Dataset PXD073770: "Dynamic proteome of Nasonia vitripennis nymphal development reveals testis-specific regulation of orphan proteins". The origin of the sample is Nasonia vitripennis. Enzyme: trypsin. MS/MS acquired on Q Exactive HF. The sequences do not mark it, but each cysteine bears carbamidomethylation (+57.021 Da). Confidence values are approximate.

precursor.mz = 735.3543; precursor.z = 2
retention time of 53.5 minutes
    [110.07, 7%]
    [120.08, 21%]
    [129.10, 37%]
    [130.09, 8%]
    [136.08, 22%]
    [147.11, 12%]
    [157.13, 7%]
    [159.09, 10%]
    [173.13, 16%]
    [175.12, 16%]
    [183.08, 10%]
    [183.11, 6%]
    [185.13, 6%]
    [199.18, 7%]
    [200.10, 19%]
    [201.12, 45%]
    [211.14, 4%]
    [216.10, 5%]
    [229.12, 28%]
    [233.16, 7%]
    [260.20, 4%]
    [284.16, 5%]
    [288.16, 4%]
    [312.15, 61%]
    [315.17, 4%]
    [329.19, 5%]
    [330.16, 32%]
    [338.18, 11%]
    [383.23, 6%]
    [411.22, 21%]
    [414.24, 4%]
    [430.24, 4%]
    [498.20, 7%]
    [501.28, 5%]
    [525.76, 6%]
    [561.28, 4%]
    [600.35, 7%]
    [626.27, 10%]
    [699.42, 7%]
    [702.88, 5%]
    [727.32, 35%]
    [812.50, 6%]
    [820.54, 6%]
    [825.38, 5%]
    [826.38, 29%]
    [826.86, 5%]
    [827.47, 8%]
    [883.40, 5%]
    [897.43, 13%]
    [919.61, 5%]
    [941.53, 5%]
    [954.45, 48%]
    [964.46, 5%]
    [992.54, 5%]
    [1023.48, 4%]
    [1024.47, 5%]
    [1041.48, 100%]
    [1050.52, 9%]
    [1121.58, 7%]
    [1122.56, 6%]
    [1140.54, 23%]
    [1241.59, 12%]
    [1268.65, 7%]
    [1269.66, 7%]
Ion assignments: 136.08 = immonium Y, 175.12 = y1, 201.12 = a2, 216.10 = SGA internal, 229.12 = b2, 288.16 = TVS internal, 312.15 = b3-H2O, 315.17 = VSGA internal, 330.16 = b3, 338.18 = y2, 411.22 = b4-H2O, 626.27 = y4, 727.32 = y5, 826.38 = y6, 897.43 = y7, 954.45 = y8, 1041.48 = y9, 1140.54 = y10, 1241.59 = y11
Best candidate: DLTVSGAVTQCYR
Match probability: 99%
Modifications: only the fixed ones
Formula: C61H100N18O22S
Mass error: -2.7 ppm
Intensity explained: 60%
Backbone bonds with an ion: 10 of 12
Species: Nasonia vitripennis
Residues the ladder does not order: D1-L2, Q10-C11
Further peaks fit a co-eluting peptide: ALESGAEIVVATPGR (2+, m/z 735.40): 185.13 = b2, 329.19 = y3, 430.24 = y4, 501.28 = y5, 600.35 = y6, 699.42 = y7, 812.50 = y8